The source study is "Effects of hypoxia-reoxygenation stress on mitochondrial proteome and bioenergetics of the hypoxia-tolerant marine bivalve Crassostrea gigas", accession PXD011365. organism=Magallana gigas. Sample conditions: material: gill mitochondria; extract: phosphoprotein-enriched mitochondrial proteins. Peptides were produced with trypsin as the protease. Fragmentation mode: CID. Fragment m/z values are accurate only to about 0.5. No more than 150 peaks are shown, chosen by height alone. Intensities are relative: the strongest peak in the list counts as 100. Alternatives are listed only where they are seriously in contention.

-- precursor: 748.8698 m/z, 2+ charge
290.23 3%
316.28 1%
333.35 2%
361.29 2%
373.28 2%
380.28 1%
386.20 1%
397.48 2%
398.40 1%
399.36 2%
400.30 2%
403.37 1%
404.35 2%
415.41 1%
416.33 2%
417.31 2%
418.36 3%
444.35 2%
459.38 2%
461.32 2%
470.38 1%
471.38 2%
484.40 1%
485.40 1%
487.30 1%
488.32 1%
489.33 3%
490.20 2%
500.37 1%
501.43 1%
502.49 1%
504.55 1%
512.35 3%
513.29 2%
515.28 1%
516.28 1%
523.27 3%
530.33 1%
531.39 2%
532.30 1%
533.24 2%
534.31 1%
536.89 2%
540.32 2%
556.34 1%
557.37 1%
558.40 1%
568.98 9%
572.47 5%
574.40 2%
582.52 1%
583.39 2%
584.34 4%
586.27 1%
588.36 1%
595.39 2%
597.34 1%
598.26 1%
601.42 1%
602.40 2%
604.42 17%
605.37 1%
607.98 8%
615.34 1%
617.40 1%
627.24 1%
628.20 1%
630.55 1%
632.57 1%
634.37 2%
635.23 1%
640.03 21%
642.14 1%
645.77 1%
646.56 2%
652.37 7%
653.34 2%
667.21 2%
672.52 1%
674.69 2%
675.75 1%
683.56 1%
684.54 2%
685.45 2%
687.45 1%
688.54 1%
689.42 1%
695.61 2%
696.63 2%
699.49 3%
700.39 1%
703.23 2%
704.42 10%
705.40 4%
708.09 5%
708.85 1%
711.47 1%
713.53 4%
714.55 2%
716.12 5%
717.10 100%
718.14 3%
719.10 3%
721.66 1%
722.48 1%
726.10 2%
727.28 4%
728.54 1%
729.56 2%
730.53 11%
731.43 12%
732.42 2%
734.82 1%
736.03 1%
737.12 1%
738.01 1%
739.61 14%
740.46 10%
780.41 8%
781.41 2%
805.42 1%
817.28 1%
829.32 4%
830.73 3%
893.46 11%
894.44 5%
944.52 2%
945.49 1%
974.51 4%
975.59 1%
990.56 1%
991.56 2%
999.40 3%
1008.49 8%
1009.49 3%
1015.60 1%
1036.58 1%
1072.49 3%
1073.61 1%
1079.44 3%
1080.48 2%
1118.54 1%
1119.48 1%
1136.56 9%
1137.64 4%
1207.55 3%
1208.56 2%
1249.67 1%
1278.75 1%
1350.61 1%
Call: AFAAGADIKEM[+15.9949]QTK, 0.90
Modified residues: oxidation on M11; Error: -6.0 ppm; Share of listed intensity explained: 32%; Cleavages seen: 10 of 13; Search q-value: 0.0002; Taxon: Magallana gigas; Order not shown by the fragments: M11-K14
Peak identities: 640.03 -> y12^2, 604.42 -> y11^2 or b7, 739.61 -> prec-18^2, 893.46 -> y7, 704.42 -> y13-18^2, 568.98 -> y10^2, 1136.56 -> y10, 1008.49 -> y8, 780.41 -> y6, 652.37 -> y5, 894.44 -> y7 isotope, 974.51 -> b10, 713.53 -> y13^2, 1137.64 -> y10 isotope, 1207.55 -> y11, 290.23 -> b3, 523.27 -> y4, 1009.49 -> y8 isotope, 699.49 -> b8-18, 418.36 -> b5, 489.33 -> b6, 471.38 -> b6-18, 781.41 -> y6 isotope, 1208.56 -> y11 isotope, 653.34 -> y5 isotope, 975.59 -> b10 isotope, 700.39 -> b8-18 isotope